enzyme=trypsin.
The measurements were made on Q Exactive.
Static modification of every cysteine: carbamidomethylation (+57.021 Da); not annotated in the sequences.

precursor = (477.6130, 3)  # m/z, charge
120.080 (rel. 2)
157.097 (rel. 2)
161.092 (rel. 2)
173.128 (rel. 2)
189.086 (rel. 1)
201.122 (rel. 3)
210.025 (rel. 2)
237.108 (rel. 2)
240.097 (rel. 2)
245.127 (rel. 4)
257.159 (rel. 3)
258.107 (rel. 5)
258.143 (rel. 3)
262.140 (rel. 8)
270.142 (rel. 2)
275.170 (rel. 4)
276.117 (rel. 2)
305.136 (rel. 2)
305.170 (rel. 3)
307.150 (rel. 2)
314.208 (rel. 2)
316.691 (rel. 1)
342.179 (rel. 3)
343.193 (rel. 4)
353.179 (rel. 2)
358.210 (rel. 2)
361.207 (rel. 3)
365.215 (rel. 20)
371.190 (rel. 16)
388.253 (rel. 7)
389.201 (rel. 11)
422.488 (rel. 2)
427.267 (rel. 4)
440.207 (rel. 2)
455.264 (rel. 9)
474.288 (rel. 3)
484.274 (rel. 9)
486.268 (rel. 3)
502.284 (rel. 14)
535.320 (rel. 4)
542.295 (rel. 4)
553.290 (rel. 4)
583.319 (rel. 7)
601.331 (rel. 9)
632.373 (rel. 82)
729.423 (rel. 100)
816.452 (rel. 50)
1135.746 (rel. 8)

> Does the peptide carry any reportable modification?
No.

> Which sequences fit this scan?
TSSLIISPPFIQK [99%]

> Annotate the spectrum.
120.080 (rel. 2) [immonium F]
157.097 (rel. 2) [unassigned]
161.092 (rel. 2) [a2]
173.128 (rel. 2) [int. SL-CO]
189.086 (rel. 1) [b2]
201.122 (rel. 3) [int. SL]
210.025 (rel. 2) [unassigned]
237.108 (rel. 2) [unassigned]
240.097 (rel. 2) [unassigned]
245.127 (rel. 4) [int. PF]
257.159 (rel. 3) [y2-H2O]
258.107 (rel. 5) [b3-H2O]
258.143 (rel. 3) [y2-NH3]
262.140 (rel. 8) [unassigned]
270.142 (rel. 2) [unassigned]
275.170 (rel. 4) [y2]
276.117 (rel. 2) [b3]
305.136 (rel. 2) [unassigned]
305.170 (rel. 3) [unassigned]
307.150 (rel. 2) [unassigned]
314.208 (rel. 2) [int. SLI]
316.691 (rel. 1) [y5++]
342.179 (rel. 3) [int. PPF]
343.193 (rel. 4) [unassigned]
353.179 (rel. 2) [unassigned]
358.210 (rel. 2) [int. PFI]
361.207 (rel. 3) [a4]
365.215 (rel. 20) [y6++]
371.190 (rel. 16) [b4-H2O]
388.253 (rel. 7) [y3]
389.201 (rel. 11) [b4]
422.488 (rel. 2) [unassigned]
427.267 (rel. 4) [unassigned]
440.207 (rel. 2) [unassigned]
455.264 (rel. 9) [int. PPFI]
474.288 (rel. 3) [a5]
484.274 (rel. 9) [b5-H2O]
486.268 (rel. 3) [int. PFIQ]
502.284 (rel. 14) [b5]
535.320 (rel. 4) [y4]
542.295 (rel. 4) [unassigned]
553.290 (rel. 4) [unassigned]
583.319 (rel. 7) [int. PPFIQ]
601.331 (rel. 9) [unassigned]
632.373 (rel. 82) [y5]
729.423 (rel. 100) [y6]
816.452 (rel. 50) [y7]
1135.746 (rel. 8) [unassigned]

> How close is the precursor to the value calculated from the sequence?
A theoretical m/z of 477.6133 puts the error at -0.6 ppm.

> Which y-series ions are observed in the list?
y2, y3, y4, y5, y6 and y7.

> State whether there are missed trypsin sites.
Count: 0.

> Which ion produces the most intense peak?
That peak, m/z 729.423, is y6: the last 6 residues (PPFIQK), charge 1+.